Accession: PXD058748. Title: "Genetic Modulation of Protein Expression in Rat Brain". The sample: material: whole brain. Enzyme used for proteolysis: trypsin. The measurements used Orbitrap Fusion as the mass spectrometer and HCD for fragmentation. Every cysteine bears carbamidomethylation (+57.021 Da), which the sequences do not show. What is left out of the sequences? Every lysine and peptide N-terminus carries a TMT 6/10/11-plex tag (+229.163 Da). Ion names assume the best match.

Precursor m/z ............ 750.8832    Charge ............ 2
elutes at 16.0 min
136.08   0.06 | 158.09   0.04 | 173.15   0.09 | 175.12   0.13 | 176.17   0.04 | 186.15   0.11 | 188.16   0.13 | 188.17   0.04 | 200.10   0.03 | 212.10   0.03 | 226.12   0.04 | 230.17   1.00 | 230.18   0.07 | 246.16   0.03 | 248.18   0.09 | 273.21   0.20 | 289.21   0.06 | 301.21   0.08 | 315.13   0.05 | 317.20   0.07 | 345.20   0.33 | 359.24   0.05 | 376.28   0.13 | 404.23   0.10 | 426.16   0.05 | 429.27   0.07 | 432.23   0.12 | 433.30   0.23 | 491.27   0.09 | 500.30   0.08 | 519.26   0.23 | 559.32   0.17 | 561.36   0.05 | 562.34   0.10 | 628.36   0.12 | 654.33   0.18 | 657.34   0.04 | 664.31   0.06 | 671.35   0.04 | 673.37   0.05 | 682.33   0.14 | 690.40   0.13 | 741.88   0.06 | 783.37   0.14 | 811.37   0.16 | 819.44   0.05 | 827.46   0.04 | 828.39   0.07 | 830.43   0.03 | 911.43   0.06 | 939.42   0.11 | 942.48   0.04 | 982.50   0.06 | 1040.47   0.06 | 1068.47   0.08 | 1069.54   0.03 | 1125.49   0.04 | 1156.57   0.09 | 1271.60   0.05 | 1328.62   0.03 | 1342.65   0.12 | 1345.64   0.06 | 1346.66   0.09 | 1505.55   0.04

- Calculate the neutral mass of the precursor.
  1499.752 Da, from (m/z − 1.00728) × 2.

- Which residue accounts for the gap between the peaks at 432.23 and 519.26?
  The two peaks differ by 87.03; this matches serine (S), residue mass 87.03.

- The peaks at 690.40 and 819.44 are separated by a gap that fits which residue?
  Measured gap 129.04 versus residue mass 129.04: a match to glutamate (E).

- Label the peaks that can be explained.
  230.17	whole tag
345.20	b1
519.26	b3
433.30	y2
654.33	a4
811.37	b5
682.33	b4
783.37	a5
690.40	y4
376.28	y1
432.23	b2
939.42	b6
562.34	y3
404.23	a2
1156.57	y8
491.27	a3
1068.47	b7
317.20	a1
741.88	prec-H2O++
982.50	y6
136.08	imm Y
911.43	a6
1040.47	a7
664.31	b4-H2O
819.44	y5
673.37	y4-NH3
315.13	internal QEG
1125.49	b8
1069.54	y7

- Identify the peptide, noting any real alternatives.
  DSSYEQEGK
Posterior probability: 99%
Another precursor seems to contribute: AQAQAQDAELAR/2 at m/z 750.90, with y1 175.12, y2 246.16, y3 359.24, b2 429.27, b3 500.30, y5 559.32, b4 628.36, b6 827.46, b7 942.48